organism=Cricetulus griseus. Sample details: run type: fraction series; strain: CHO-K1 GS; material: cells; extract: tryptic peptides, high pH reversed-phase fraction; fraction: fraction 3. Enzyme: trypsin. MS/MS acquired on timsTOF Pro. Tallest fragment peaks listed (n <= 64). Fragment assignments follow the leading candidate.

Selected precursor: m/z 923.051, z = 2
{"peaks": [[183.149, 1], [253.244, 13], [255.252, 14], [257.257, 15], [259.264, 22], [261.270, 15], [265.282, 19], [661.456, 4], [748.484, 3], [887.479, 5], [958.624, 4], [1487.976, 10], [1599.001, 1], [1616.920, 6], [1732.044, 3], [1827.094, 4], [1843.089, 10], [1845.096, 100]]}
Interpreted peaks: 661.456 y3 +PLK(tmtpro), 748.484 y4 +S, 958.624 y6 +PI, 1487.976 y8 +PK(tmtpro), 1732.044 y10 +DE, 887.479 b5, 1599.001 y9-H2O, 1845.096 prec
Matches:
1) (ac)-ADEPK(tmtpro)PISPLK(tmtpro) [probable]
Elemental formula: C72[13C]14H143N15[15N]4O24; Intensity explained: 52%; Bonds covered: 5 of 10; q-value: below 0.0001; Measured neutral mass: 1844.087 Da